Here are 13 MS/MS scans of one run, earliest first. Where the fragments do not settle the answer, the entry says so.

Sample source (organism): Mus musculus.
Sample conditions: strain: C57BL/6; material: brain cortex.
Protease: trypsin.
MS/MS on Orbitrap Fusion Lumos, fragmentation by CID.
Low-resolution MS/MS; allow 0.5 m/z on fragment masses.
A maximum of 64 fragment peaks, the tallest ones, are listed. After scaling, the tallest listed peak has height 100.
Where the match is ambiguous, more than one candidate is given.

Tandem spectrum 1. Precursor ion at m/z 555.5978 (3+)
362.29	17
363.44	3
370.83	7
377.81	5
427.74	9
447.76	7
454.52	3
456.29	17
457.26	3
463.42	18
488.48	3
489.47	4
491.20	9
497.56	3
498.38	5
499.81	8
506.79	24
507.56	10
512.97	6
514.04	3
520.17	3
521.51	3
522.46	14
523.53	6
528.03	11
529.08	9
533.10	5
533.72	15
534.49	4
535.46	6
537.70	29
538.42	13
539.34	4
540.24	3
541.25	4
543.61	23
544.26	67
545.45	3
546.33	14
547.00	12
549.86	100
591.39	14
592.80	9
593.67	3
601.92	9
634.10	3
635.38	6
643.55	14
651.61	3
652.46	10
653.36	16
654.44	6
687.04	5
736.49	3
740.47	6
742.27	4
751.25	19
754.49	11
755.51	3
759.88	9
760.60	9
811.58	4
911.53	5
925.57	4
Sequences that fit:
1. VDHTTVTGNM[Oxidation]QTSQK with an M+2 precursor 99%
Modified residues: oxidation on M10
Formula: C66H111N21O27S
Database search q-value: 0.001
Order taken from the database: V1-V6, Q11-T12, S13-K15
Ions assigned:
362.29	17	y_3
363.44	3	y_3 M+1
370.83	7	?
377.81	5	b_7++
427.74	9	?
447.76	7	?
454.52	3	?
456.29	17	?
457.26	3	?
463.42	18	y_4 or b_9++
488.48	3	?
489.47	4	?
491.20	9	?
497.56	3	?
498.38	5	?
499.81	8	?
506.79	24	?
507.56	10	?
512.97	6	?
514.04	3	?
520.17	3	?
521.51	3	?
522.46	14	?
523.53	6	?
528.03	11	b_10-H2O++
529.08	9	?
533.10	5	?
533.72	15	?
534.49	4	?
535.46	6	?
537.70	29	?
538.42	13	?
539.34	4	?
540.24	3	?
541.25	4	?
543.61	23	?
544.26	67	?
545.45	3	?
546.33	14	?
547.00	12	?
549.86	100	?
591.39	14	y_5
592.80	9	?
593.67	3	?
601.92	9	?
634.10	3	?
635.38	6	b_6-H2O
643.55	14	?
651.61	3	?
652.46	10	?
653.36	16	b_6
654.44	6	b_6 M+1
687.04	5	?
736.49	3	?
740.47	6	?
742.27	4	?
751.25	19	?
754.49	11	b_7
755.51	3	b_7 M+1
759.88	9	?
760.60	9	?
811.58	4	b_8
911.53	5	?
925.57	4	b_9

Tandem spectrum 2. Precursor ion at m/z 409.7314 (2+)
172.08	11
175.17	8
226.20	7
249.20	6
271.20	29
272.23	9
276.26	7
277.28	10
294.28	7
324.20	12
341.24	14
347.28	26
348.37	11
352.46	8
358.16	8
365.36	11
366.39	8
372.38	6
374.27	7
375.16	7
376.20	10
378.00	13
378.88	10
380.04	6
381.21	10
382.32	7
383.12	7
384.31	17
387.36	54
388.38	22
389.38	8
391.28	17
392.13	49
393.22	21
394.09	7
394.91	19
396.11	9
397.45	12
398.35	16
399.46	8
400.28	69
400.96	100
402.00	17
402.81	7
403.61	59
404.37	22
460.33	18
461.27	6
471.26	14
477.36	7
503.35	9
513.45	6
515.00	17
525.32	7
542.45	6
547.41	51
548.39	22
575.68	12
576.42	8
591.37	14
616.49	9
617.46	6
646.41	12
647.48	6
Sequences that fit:
1. GNVSLATR with an M+1 precursor 99%
Modified residues: none
Formula: C33H60N12O12
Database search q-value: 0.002
Order taken from the database: G1-N2
Ions assigned:
172.08	11	b_2
175.17	8	y_1
226.20	7	?
249.20	6	?
271.20	29	b_3
272.23	9	?
276.26	7	y_2
277.28	10	?
294.28	7	?
324.20	12	?
341.24	14	b_4-NH3
347.28	26	y_3
348.37	11	?
352.46	8	?
358.16	8	b_4
365.36	11	?
366.39	8	?
372.38	6	?
374.27	7	?
375.16	7	?
376.20	10	?
378.00	13	?
378.88	10	?
380.04	6	?
381.21	10	?
382.32	7	?
383.12	7	?
384.31	17	?
387.36	54	?
388.38	22	?
389.38	8	?
391.28	17	?
392.13	49	?
393.22	21	?
394.09	7	?
394.91	19	?
396.11	9	?
397.45	12	?
398.35	16	?
399.46	8	?
400.28	69	parent-H2O++
400.96	100	?
402.00	17	?
402.81	7	?
403.61	59	?
404.37	22	?
460.33	18	y_4
461.27	6	y_4 M+1
471.26	14	b_5
477.36	7	?
503.35	9	?
513.45	6	?
515.00	17	?
525.32	7	b_6-NH3
542.45	6	b_6
547.41	51	y_5
548.39	22	y_5 M+1
575.68	12	?
576.42	8	?
591.37	14	?
616.49	9	?
617.46	6	?
646.41	12	y_6
647.48	6	y_6 M+1

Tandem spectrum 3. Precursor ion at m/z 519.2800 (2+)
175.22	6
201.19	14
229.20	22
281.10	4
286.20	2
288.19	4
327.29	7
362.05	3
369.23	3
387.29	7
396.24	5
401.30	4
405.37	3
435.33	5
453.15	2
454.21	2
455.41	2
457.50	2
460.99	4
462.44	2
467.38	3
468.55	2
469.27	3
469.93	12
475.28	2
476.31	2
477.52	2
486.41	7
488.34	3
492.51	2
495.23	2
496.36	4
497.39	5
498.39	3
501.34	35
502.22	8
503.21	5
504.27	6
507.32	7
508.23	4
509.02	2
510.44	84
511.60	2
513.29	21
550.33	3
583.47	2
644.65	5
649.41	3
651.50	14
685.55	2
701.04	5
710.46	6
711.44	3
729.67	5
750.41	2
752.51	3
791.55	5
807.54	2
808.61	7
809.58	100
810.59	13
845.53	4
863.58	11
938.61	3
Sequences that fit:
1. VEGTTM[Oxidation]LIR with an M+2 precursor 90%
Modified residues: oxidation on M6
Formula: C43H78N12O15S
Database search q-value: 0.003
Order taken from the database: V1-E2
Ions assigned:
175.22	6	y_1
201.19	14	a_2
229.20	22	b_2
281.10	4	?
286.20	2	b_3
288.19	4	y_2
327.29	7	?
362.05	3	?
369.23	3	b_4-H2O
387.29	7	b_4
396.24	5	?
401.30	4	y_3
405.37	3	?
435.33	5	?
453.15	2	?
454.21	2	?
455.41	2	?
457.50	2	?
460.99	4	?
462.44	2	?
467.38	3	?
468.55	2	?
469.27	3	?
469.93	12	?
475.28	2	?
476.31	2	?
477.52	2	?
486.41	7	?
488.34	3	b_5
492.51	2	?
495.23	2	?
496.36	4	?
497.39	5	?
498.39	3	?
501.34	35	?
502.22	8	?
503.21	5	?
504.27	6	?
507.32	7	?
508.23	4	?
509.02	2	?
510.44	84	?
511.60	2	?
513.29	21	?
550.33	3	?
583.47	2	?
644.65	5	?
649.41	3	y_5
651.50	14	?
685.55	2	?
701.04	5	?
710.46	6	?
711.44	3	?
729.67	5	?
750.41	2	y_6
752.51	3	?
791.55	5	?
807.54	2	?
808.61	7	?
809.58	100	?
810.59	13	?
845.53	4	?
863.58	11	?
938.61	3	?

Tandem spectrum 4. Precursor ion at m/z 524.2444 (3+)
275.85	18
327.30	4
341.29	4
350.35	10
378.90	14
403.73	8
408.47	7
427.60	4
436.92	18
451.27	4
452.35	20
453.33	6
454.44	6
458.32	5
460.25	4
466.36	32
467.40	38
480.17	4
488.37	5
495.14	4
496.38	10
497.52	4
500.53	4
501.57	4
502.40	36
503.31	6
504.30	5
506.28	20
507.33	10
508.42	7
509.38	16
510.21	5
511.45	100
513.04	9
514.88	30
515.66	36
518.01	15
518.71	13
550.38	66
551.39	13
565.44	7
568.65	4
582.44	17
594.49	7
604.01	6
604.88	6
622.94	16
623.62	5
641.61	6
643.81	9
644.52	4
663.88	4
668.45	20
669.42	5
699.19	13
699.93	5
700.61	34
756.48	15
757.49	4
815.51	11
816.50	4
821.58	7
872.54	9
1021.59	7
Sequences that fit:
1. RGLPDEFGM[Oxidation]PYDR with an M+2 precursor 95%
Modified residues: oxidation on M9
Formula: C68H101N19O22S
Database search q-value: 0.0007
Order taken from the database: R1-L3, P4-D5, P10-R13
Ions assigned:
275.85	18	y_4++
327.30	4	b_3
341.29	4	?
350.35	10	?
378.90	14	?
403.73	8	?
408.47	7	b_7++
427.60	4	?
436.92	18	b_8++
451.27	4	y_7++
452.35	20	?
453.33	6	?
454.44	6	?
458.32	5	?
460.25	4	?
466.36	32	?
467.40	38	?
480.17	4	?
488.37	5	?
495.14	4	?
496.38	10	?
497.52	4	?
500.53	4	?
501.57	4	?
502.40	36	?
503.31	6	?
504.30	5	?
506.28	20	?
507.33	10	?
508.42	7	?
509.38	16	?
510.21	5	?
511.45	100	?
513.04	9	?
514.88	30	?
515.66	36	y_8++
518.01	15	parent-H2O+++
518.71	13	?
550.38	66	y_4
551.39	13	y_4 M+1
565.44	7	?
568.65	4	?
582.44	17	?
594.49	7	?
604.01	6	?
604.88	6	?
622.94	16	?
623.62	5	?
641.61	6	?
643.81	9	?
644.52	4	?
663.88	4	?
668.45	20	b_6
669.42	5	b_6 M+1
699.19	13	?
699.93	5	?
700.61	34	?
756.48	15	?
757.49	4	?
815.51	11	b_7
816.50	4	b_7 M+1
821.58	7	?
872.54	9	b_8
1021.59	7	?

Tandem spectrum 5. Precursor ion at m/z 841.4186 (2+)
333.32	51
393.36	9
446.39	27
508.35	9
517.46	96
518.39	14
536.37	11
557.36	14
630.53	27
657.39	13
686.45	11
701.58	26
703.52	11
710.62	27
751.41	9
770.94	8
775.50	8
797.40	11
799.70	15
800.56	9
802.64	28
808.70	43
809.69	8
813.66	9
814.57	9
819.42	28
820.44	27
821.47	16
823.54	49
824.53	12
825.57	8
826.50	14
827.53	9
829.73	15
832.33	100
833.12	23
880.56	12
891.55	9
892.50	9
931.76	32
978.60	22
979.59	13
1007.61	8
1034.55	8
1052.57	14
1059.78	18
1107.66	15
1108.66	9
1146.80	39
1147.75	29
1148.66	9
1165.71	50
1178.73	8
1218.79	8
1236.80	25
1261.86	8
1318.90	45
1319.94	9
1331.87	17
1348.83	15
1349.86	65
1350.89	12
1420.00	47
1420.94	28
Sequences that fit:
1. M[Oxidation]ITGDSQETAIAIASR with an M+2 precursor 99%
Modified residues: oxidation on M1
Formula: C68H118N20O27S
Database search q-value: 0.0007
Order taken from the database: M1-I2, A14-R16
Ions assigned:
333.32	51	y_3
393.36	9	?
446.39	27	y_4
508.35	9	?
517.46	96	y_5
518.39	14	y_5 M+1
536.37	11	?
557.36	14	?
630.53	27	y_6
657.39	13	?
686.45	11	?
701.58	26	y_7
703.52	11	?
710.62	27	y_14++
751.41	9	?
770.94	8	?
775.50	8	?
797.40	11	?
799.70	15	?
800.56	9	?
802.64	28	y_8
808.70	43	?
809.69	8	?
813.66	9	?
814.57	9	?
819.42	28	?
820.44	27	?
821.47	16	?
823.54	49	?
824.53	12	?
825.57	8	?
826.50	14	?
827.53	9	?
829.73	15	?
832.33	100	?
833.12	23	?
880.56	12	?
891.55	9	?
892.50	9	?
931.76	32	y_9
978.60	22	?
979.59	13	?
1007.61	8	?
1034.55	8	?
1052.57	14	?
1059.78	18	y_10
1107.66	15	?
1108.66	9	?
1146.80	39	y_11
1147.75	29	y_11 M+1
1148.66	9	?
1165.71	50	?
1178.73	8	?
1218.79	8	?
1236.80	25	?
1261.86	8	y_12
1318.90	45	y_13
1319.94	9	y_13 M+1
1331.87	17	?
1348.83	15	?
1349.86	65	?
1350.89	12	?
1420.00	47	y_14
1420.94	28	y_14 M+1

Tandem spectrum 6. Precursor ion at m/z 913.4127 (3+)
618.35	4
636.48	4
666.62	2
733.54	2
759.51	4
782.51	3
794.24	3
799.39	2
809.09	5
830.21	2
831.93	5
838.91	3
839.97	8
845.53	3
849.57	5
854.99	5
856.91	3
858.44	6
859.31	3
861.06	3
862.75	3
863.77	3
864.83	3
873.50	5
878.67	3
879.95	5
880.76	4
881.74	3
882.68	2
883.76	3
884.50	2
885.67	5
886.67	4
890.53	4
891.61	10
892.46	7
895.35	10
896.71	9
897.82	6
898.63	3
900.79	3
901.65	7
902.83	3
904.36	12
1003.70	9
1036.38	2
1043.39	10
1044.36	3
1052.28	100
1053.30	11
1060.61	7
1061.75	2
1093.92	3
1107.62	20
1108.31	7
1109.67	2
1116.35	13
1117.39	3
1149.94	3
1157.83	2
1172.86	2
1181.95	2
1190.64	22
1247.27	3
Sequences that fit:
1. TGSLM[Oxidation]QPPYEVWRDPNNTDENEK with an M+2 precursor 90%
Modified residues: oxidation on M5
Formula: C116H174N32O43S
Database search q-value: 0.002
Order taken from the database: T1-M5, Q6-P7, P8-K23
Ions assigned:
618.35	4	?
636.48	4	?
666.62	2	?
733.54	2	?
759.51	4	?
782.51	3	?
794.24	3	?
799.39	2	?
809.09	5	?
830.21	2	?
831.93	5	?
838.91	3	?
839.97	8	?
845.53	3	?
849.57	5	?
854.99	5	?
856.91	3	?
858.44	6	?
859.31	3	?
861.06	3	?
862.75	3	?
863.77	3	?
864.83	3	?
873.50	5	?
878.67	3	?
879.95	5	?
880.76	4	?
881.74	3	?
882.68	2	?
883.76	3	?
884.50	2	?
885.67	5	?
886.67	4	?
890.53	4	?
891.61	10	?
892.46	7	?
895.35	10	?
896.71	9	?
897.82	6	?
898.63	3	?
900.79	3	?
901.65	7	?
902.83	3	?
904.36	12	?
1003.70	9	y_16++
1036.38	2	?
1043.39	10	?
1044.36	3	?
1052.28	100	b_18++ or y_17++
1053.30	11	?
1060.61	7	?
1061.75	2	?
1093.92	3	?
1107.62	20	?
1108.31	7	?
1109.67	2	?
1116.35	13	y_18++
1117.39	3	?
1149.94	3	?
1157.83	2	?
1172.86	2	?
1181.95	2	?
1190.64	22	?
1247.27	3	?

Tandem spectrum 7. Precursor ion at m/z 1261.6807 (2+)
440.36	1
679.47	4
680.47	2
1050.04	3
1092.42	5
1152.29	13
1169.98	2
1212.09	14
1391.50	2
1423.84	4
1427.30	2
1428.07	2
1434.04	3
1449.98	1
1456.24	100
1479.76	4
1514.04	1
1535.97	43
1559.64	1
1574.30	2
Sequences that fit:
1. IHNGQKLVVPGLLGSM[Oxidation]ALSNHYR with an M+2 precursor 45%
Ions assigned:
440.36	1	?
679.47	4	?
680.47	2	?
1050.04	3	y_19++
1092.42	5	b_21++
1152.29	13	?
1169.98	2	?
1212.09	14	?
1391.50	2	?
1423.84	4	?
1427.30	2	?
1428.07	2	?
1434.04	3	?
1449.98	1	?
1456.24	100	?
1479.76	4	?
1514.04	1	?
1535.97	43	?
1559.64	1	?
1574.30	2	?

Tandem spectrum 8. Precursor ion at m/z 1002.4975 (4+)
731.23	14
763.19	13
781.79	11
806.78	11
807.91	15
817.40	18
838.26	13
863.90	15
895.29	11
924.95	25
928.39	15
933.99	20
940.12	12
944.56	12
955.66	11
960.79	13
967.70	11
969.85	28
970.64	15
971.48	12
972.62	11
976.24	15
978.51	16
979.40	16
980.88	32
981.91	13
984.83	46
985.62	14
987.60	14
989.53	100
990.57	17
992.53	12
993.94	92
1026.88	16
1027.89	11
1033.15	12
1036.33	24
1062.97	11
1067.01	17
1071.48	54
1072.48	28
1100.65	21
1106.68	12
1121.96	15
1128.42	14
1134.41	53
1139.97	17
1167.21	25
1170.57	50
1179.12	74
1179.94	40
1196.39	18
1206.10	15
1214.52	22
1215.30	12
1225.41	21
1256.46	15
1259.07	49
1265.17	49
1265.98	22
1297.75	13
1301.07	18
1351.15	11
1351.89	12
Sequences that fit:
1. TNTSSVTTTITQATATANTANTEN[Deamidated]SPQALHNSQFLLTR 35%
2. TNTSSVTTTITQATATANTANTENSPQALHN[Deamidated]SQFLLTR 20%
3. TNTSSVTTTITQATATANTANTENSPQ[Deamidated]ALHNSQFLLTR 15%
4. TNTSSVTTTITQATATANTANTENSPQALHNSQ[Deamidated]FLLTR 5%
The site of the modification is ambiguous.
Ions assigned (first sequence):
731.23	14	?
763.19	13	?
781.79	11	?
806.78	11	?
807.91	15	?
817.40	18	?
838.26	13	?
863.90	15	?
895.29	11	?
924.95	25	?
928.39	15	?
933.99	20	?
940.12	12	?
944.56	12	?
955.66	11	?
960.79	13	?
967.70	11	?
969.85	28	?
970.64	15	?
971.48	12	?
972.62	11	?
976.24	15	?
978.51	16	y_8
979.40	16	?
980.88	32	?
981.91	13	?
984.83	46	?
985.62	14	?
987.60	14	?
989.53	100	?
990.57	17	?
992.53	12	?
993.94	92	?
1026.88	16	?
1027.89	11	?
1033.15	12	?
1036.33	24	?
1062.97	11	?
1067.01	17	?
1071.48	54	y_19++
1072.48	28	?
1100.65	21	?
1106.68	12	?
1121.96	15	y_20++
1128.42	14	?
1134.41	53	?
1139.97	17	?
1167.21	25	?
1170.57	50	?
1179.12	74	y_21++
1179.94	40	?
1196.39	18	?
1206.10	15	?
1214.52	22	y_22++
1215.30	12	?
1225.41	21	?
1256.46	15	?
1259.07	49	?
1265.17	49	y_23++
1265.98	22	?
1297.75	13	?
1301.07	18	?
1351.15	11	y_25++
1351.89	12	?

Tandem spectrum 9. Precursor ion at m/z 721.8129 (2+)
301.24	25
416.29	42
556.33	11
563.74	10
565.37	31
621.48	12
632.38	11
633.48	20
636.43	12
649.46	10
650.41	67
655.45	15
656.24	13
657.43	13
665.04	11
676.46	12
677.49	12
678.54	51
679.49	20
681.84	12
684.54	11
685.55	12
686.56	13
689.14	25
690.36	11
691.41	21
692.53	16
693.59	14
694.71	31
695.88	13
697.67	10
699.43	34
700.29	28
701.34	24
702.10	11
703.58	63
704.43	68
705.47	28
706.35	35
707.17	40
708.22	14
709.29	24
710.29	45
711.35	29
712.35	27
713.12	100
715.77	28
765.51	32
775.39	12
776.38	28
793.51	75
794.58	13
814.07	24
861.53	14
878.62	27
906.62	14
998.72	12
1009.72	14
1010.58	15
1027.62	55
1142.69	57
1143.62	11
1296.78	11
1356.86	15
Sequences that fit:
1. MFGSNLDLM[Oxidation]DPGQ with an M+2 precursor 50%
Ions assigned:
301.24	25	y_3
416.29	42	y_4
556.33	11	?
563.74	10	?
565.37	31	?
621.48	12	?
632.38	11	b_6-H2O
633.48	20	?
636.43	12	?
649.46	10	?
650.41	67	b_6
655.45	15	?
656.24	13	?
657.43	13	?
665.04	11	?
676.46	12	y_6
677.49	12	?
678.54	51	?
679.49	20	?
681.84	12	?
684.54	11	?
685.55	12	?
686.56	13	?
689.14	25	?
690.36	11	?
691.41	21	?
692.53	16	?
693.59	14	?
694.71	31	?
695.88	13	?
697.67	10	?
699.43	34	?
700.29	28	?
701.34	24	?
702.10	11	?
703.58	63	?
704.43	68	?
705.47	28	?
706.35	35	?
707.17	40	?
708.22	14	?
709.29	24	?
710.29	45	?
711.35	29	?
712.35	27	?
713.12	100	?
715.77	28	?
765.51	32	b_7
775.39	12	?
776.38	28	?
793.51	75	?
794.58	13	?
814.07	24	?
861.53	14	b_8-NH3
878.62	27	b_8
906.62	14	?
998.72	12	?
1009.72	14	?
1010.58	15	?
1027.62	55	?
1142.69	57	?
1143.62	11	?
1296.78	11	?
1356.86	15	?

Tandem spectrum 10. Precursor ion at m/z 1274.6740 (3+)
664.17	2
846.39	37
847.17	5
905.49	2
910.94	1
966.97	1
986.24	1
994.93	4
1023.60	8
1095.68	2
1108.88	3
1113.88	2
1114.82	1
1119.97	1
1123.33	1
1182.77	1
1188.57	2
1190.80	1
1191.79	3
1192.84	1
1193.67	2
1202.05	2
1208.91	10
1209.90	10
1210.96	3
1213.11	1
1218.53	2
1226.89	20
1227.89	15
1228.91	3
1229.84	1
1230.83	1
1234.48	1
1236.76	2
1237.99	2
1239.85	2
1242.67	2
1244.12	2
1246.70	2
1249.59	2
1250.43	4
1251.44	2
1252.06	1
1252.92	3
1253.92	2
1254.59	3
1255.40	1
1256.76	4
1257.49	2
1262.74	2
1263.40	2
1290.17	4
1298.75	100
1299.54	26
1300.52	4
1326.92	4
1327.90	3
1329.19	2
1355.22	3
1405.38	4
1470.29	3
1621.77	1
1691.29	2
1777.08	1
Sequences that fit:
1. VLDLSGNALETLPPGEGLGPAEPPGLPQLQSLN[Deamidated]LSGNR 35%
2. VLDLSGNALETLPPGEGLGPAEPPGLPQLQSLNLSGN[Deamidated]R 30%
3. VLDLSGNALETLPPGEGLGPAEPPGLPQLQ[Deamidated]SLNLSGNR 10%
4. VLDLSGNALETLPPGEGLGPAEPPGLPQ[Deamidated]LQSLNLSGNR 10%
The site of the modification is ambiguous.
Ions assigned (first sequence):
664.17	2	?
846.39	37	y_16++
847.17	5	?
905.49	2	?
910.94	1	?
966.97	1	?
986.24	1	?
994.93	4	y_19++
1023.60	8	y_20++
1095.68	2	?
1108.88	3	y_22++
1113.88	2	?
1114.82	1	?
1119.97	1	?
1123.33	1	?
1182.77	1	?
1188.57	2	?
1190.80	1	?
1191.79	3	b_25++
1192.84	1	?
1193.67	2	?
1202.05	2	?
1208.91	10	?
1209.90	10	?
1210.96	3	?
1213.11	1	?
1218.53	2	?
1226.89	20	b_12
1227.89	15	b_12 M+1
1228.91	3	?
1229.84	1	?
1230.83	1	?
1234.48	1	?
1236.76	2	?
1237.99	2	?
1239.85	2	?
1242.67	2	?
1244.12	2	?
1246.70	2	?
1249.59	2	?
1250.43	4	y_25++
1251.44	2	?
1252.06	1	?
1252.92	3	?
1253.92	2	?
1254.59	3	?
1255.40	1	?
1256.76	4	?
1257.49	2	?
1262.74	2	?
1263.40	2	?
1290.17	4	?
1298.75	100	y_26++
1299.54	26	?
1300.52	4	?
1326.92	4	?
1327.90	3	?
1329.19	2	?
1355.22	3	y_27++
1405.38	4	?
1470.29	3	y_29++
1621.77	1	?
1691.29	2	?
1777.08	1	?

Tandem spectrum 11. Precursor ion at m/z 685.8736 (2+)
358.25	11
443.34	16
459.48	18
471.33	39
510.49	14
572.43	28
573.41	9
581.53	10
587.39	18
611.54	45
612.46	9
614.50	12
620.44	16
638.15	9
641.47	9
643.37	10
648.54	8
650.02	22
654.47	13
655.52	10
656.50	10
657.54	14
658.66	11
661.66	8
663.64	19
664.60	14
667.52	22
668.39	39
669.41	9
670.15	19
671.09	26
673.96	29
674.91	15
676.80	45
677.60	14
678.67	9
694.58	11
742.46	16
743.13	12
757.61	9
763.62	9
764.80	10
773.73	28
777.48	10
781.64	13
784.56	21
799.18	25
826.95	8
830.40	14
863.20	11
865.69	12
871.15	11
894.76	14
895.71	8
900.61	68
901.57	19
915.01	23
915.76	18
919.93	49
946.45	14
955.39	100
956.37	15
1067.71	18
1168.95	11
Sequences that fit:
1. LEDLPSEGLLTAL 95%
Modified residues: none
Formula: C61H103N13O22
Mass error: -1.0 ppm
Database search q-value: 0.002
Order taken from the database: L1-D3, P5-E7, G8-L10, T11-L13
Ions assigned:
358.25	11	b_3
443.34	16	a_4
459.48	18	?
471.33	39	b_4
510.49	14	?
572.43	28	?
573.41	9	?
581.53	10	?
587.39	18	y_6
611.54	45	?
612.46	9	?
614.50	12	?
620.44	16	?
638.15	9	?
641.47	9	?
643.37	10	?
648.54	8	?
650.02	22	?
654.47	13	?
655.52	10	?
656.50	10	?
657.54	14	?
658.66	11	?
661.66	8	?
663.64	19	?
664.60	14	?
667.52	22	?
668.39	39	?
669.41	9	?
670.15	19	?
671.09	26	?
673.96	29	?
674.91	15	?
676.80	45	parent-H2O++
677.60	14	?
678.67	9	?
694.58	11	?
742.46	16	?
743.13	12	?
757.61	9	?
763.62	9	?
764.80	10	?
773.73	28	?
777.48	10	?
781.64	13	?
784.56	21	b_7
799.18	25	?
826.95	8	?
830.40	14	?
863.20	11	?
865.69	12	?
871.15	11	?
894.76	14	?
895.71	8	?
900.61	68	y_9
901.57	19	y_9 M+1
915.01	23	?
915.76	18	?
919.93	49	?
946.45	14	?
955.39	100	?
956.37	15	?
1067.71	18	b_10
1168.95	11	?

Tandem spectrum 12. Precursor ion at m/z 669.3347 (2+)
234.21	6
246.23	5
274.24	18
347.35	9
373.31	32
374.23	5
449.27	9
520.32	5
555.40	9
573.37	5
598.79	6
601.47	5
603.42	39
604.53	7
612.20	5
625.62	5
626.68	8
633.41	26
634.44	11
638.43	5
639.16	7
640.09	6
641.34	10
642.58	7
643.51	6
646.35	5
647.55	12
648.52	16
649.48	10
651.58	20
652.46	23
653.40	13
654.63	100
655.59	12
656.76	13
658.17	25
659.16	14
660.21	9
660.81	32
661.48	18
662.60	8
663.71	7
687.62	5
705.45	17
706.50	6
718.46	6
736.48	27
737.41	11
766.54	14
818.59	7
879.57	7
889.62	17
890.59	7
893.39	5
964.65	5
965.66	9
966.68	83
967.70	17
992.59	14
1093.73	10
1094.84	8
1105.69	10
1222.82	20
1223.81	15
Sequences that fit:
1. EIVTN[Deamidated]FLAGFEP 55%
Ions assigned:
234.21	6	?
246.23	5	?
274.24	18	?
347.35	9	?
373.31	32	?
374.23	5	?
449.27	9	y_4
520.32	5	y_5
555.40	9	?
573.37	5	?
598.79	6	?
601.47	5	?
603.42	39	?
604.53	7	?
612.20	5	?
625.62	5	?
626.68	8	?
633.41	26	y_6
634.44	11	y_6 M+1
638.43	5	?
639.16	7	?
640.09	6	?
641.34	10	?
642.58	7	?
643.51	6	?
646.35	5	?
647.55	12	?
648.52	16	?
649.48	10	?
651.58	20	?
652.46	23	?
653.40	13	?
654.63	100	?
655.59	12	?
656.76	13	?
658.17	25	?
659.16	14	?
660.21	9	?
660.81	32	parent-H2O++
661.48	18	?
662.60	8	?
663.71	7	?
687.62	5	b_6-H2O
705.45	17	b_6
706.50	6	b_6 M+1
718.46	6	?
736.48	27	?
737.41	11	?
766.54	14	?
818.59	7	b_7
879.57	7	?
889.62	17	b_8
890.59	7	b_8 M+1
893.39	5	?
964.65	5	?
965.66	9	?
966.68	83	?
967.70	17	?
992.59	14	?
1093.73	10	b_10
1094.84	8	b_10 M+1
1105.69	10	?
1222.82	20	b_11
1223.81	15	b_11 M+1

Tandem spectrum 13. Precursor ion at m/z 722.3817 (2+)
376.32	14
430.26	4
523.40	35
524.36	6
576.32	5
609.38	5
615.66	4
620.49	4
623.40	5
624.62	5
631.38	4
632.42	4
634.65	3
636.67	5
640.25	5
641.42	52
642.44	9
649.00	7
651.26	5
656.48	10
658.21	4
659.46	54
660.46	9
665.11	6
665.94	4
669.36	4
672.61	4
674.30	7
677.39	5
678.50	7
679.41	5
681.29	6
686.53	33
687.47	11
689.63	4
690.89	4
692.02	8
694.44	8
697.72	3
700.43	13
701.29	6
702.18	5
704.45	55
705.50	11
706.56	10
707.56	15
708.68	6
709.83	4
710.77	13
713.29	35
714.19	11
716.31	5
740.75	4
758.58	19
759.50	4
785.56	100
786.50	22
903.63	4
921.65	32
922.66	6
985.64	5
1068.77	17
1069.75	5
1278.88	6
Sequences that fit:
1. DVPFSIVYFPLF 99%
Modified residues: none
Formula: C75H102N12O17
Mass error: +0.2 ppm
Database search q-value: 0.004
Order taken from the database: D1-F4, S5-I6, P10-L11
Ions assigned:
376.32	14	y_3
430.26	4	?
523.40	35	y_4
524.36	6	y_4 M+1
576.32	5	?
609.38	5	?
615.66	4	?
620.49	4	?
623.40	5	?
624.62	5	?
631.38	4	?
632.42	4	?
634.65	3	?
636.67	5	?
640.25	5	?
641.42	52	b_6-H2O
642.44	9	b_6-H2O M+1
649.00	7	?
651.26	5	?
656.48	10	?
658.21	4	?
659.46	54	b_6
660.46	9	b_6 M+1
665.11	6	?
665.94	4	?
669.36	4	?
672.61	4	?
674.30	7	?
677.39	5	?
678.50	7	?
679.41	5	?
681.29	6	?
686.53	33	y_5
687.47	11	y_5 M+1
689.63	4	?
690.89	4	?
692.02	8	?
694.44	8	?
697.72	3	?
700.43	13	?
701.29	6	?
702.18	5	?
704.45	55	?
705.50	11	?
706.56	10	?
707.56	15	?
708.68	6	?
709.83	4	?
710.77	13	?
713.29	35	parent-H2O++
714.19	11	?
716.31	5	?
740.75	4	?
758.58	19	b_7
759.50	4	b_7 M+1
785.56	100	y_6
786.50	22	y_6 M+1
903.63	4	b_8-H2O
921.65	32	b_8
922.66	6	b_8 M+1
985.64	5	y_8
1068.77	17	b_9
1069.75	5	b_9 M+1
1278.88	6	b_11